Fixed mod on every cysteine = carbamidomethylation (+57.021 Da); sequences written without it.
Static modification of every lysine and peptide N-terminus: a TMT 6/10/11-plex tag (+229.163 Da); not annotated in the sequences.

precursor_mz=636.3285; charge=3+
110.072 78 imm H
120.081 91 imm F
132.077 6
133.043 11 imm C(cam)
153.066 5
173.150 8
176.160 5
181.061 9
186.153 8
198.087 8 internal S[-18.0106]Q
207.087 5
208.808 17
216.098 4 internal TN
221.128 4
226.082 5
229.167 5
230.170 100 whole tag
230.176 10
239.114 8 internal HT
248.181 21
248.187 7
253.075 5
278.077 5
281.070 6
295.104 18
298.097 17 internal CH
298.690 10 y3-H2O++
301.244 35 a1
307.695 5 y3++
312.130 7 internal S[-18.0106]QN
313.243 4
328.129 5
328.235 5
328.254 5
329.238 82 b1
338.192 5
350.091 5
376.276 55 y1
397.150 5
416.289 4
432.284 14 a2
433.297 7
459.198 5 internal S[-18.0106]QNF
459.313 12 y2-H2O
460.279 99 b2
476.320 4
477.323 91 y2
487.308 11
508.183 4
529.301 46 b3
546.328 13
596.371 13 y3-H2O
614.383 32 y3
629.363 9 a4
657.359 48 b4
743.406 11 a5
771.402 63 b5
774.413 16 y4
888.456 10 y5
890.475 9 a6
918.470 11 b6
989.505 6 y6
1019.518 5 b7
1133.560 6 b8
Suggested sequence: VMS[-18.0106]QNFTNCHTK
Match probability: 0.90
Calculated mass: 1905.9595 Da | Share of listed intensity explained: 82% | Cleavages seen: 11 of 11 | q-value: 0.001 | Protein match: Ras GTPase-activating protein-binding protein 1 (G3BP1, Q13283) | Location: 65-76 | Taxon: Homo sapiens | Measured neutral mass: 1905.964 Da | Order taken from the database: none

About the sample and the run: The specimen is from Homo sapiens. The sample: run type: fraction series; material: cells; fraction: 8. Enzymatic digestion was performed using trypsin. Mass spectrometer Q Exactive HF, fragmentation HCD.